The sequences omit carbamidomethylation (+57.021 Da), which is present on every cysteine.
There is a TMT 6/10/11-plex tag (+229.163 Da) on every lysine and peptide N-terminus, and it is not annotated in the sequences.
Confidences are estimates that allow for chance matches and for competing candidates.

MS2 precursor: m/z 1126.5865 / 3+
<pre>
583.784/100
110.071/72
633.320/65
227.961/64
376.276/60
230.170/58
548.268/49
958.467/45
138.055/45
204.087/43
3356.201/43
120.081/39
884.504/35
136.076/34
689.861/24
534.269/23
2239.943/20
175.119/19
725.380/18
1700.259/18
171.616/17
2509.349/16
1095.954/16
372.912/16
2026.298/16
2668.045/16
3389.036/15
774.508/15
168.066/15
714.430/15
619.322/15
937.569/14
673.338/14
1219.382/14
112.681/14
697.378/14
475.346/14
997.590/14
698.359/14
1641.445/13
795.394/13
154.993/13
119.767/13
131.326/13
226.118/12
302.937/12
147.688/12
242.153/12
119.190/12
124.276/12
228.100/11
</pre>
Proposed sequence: NDVDGLDHAVLAVGYGSINGEDYWLVK
Reliability: 90%
Other contenders: none found
Elemental formula: C147[13C]8H235N35[15N]2O47; Mass error: +0.9 ppm; Explained intensity: 45%; Bonds covered: 11 of 26; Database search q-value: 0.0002; Organism: Drosophila melanogaster; Neutral mass: 3376.738 Da
Marked peaks:
376.276 → y1
475.346 → y2
774.508 → y4
937.569 → y5
673.338 → b4
958.467 → b7
548.268 → b8 2+
583.784 → b9 2+
633.320 → b10 2+
689.861 → b11 2+
725.380 → b12 2+
110.071 → imm. H
136.076 → imm. Y
230.170 → tag ion

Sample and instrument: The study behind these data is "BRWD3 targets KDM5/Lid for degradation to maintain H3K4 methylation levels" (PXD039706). Species of origin: Drosophila melanogaster. Recorded for this sample: material: embryos; time: 18-24 h after egg laying; extract: anti-HA immunoprecipitation; mixed conditions: BRWD3-HA IP and Oregon-R control IP, 3 replicates each. The proteins had been digested by trypsin. Instrument and fragmentation method: Orbitrap Fusion, HCD.